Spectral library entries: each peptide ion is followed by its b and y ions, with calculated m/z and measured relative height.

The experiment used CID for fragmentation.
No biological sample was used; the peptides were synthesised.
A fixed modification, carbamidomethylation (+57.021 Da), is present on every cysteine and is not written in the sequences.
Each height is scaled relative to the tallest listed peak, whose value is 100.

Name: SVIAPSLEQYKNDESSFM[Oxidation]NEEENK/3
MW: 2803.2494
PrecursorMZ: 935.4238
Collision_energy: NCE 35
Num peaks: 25
300.192 3 b3
371.229 4 b4
519.241 2 y4
615.751 1 y10(2+)
762.326 3 y6
787.888 2 b14(2+)
831.404 1 b15(2+)
858.854 3 y14(2+)
874.921 2 b16(2+)
909.362 4 y7
1004.415 2 y16(2+)
1056.430 2 y8
1068.937 2 y17(2+)
1088.562 1 b10
1125.479 1 y18(2+)
1143.462 5 y9
1168.995 2 y19(2+)
1208.036 2 b21(2+)
1217.521 100 y20(2+)
1230.494 3 y10
1253.040 32 y21(2+)
1272.558 3 b22(2+)
1309.582 31 y22(2+)
1329.579 3 b23(2+)
1330.700 3 b12

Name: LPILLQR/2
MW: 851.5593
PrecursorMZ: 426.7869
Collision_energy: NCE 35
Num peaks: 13
175.119 2 y1
211.144 16 b2
303.178 7 y2
321.719 7 y5(2+)
324.228 13 b3
370.245 100 y6(2+)
416.262 24 y3
437.312 5 b4
529.346 29 y4
550.396 5 b5
642.430 36 y5
678.455 2 b6
739.482 10 y6

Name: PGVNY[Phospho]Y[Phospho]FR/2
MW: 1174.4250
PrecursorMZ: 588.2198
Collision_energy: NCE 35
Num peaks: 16
175.119 9 y1
254.150 18 b3
322.187 14 y2
368.193 11 b4
404.627 3 y4(2+)
461.648 14 y5(2+)
511.183 18 y6(2+)
539.693 80 y7(2+)
565.217 53 y3
611.223 8 b5
808.247 40 y4
854.252 7 b6
922.290 100 y5
1001.321 19 b7
1021.358 15 y6
1078.380 30 y7

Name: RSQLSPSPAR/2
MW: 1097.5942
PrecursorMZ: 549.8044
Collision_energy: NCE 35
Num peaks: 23
175.119 33 y1
244.140 5 b2
246.156 2 y2
286.661 2 b5(2+)
343.209 17 y3
372.199 8 b3
378.704 2 b7(2+)
427.230 5 b8(2+)
428.238 2 y8(2+)
430.241 7 y4
462.749 5 b9(2+)
471.754 2 y9(2+)
485.283 27 b4
527.294 65 y5
572.315 52 b5
614.326 33 y6
669.368 7 b6
727.410 25 y7
756.400 100 b7
853.453 3 b8
855.468 18 y8
924.490 95 b9
942.500 63 y9

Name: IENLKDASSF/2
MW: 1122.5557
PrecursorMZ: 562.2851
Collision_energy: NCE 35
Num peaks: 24
166.086 11 y1
243.134 37 b2
253.118 20 y2
327.658 2 y6(2+)
340.150 10 y3
357.177 16 b3
384.200 2 y7(2+)
392.714 2 b7(2+)
411.187 2 y4
436.230 2 b8(2+)
441.222 4 y8(2+)
470.261 34 b4
479.746 23 b9(2+)
505.743 6 y9(2+)
526.214 14 y5
598.356 6 b5
654.309 37 y6
713.383 4 b6
767.393 13 y7
784.420 31 b7
871.452 32 b8
881.436 100 y8
958.484 35 b9
1010.479 7 y9

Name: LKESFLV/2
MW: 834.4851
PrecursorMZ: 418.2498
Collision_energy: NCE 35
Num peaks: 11
231.170 11 y2
242.186 16 b2
359.710 27 b6(2+)
361.708 1 y6(2+)
371.229 3 b3
378.239 6 y3
458.261 7 b4
594.313 17 y5
605.329 17 b5
718.413 100 b6
722.408 8 y6

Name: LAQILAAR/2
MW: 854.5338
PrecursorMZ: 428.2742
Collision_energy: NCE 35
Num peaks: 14
175.119 14 y1
185.128 28 b2
215.642 3 y4(2+)
246.156 33 y2
313.187 64 b3
317.193 71 y3
336.214 100 y6(2+)
371.732 9 y7(2+)
539.355 43 b5
543.361 88 y5
610.392 20 b6
671.420 63 y6
681.429 6 b7
742.457 10 y7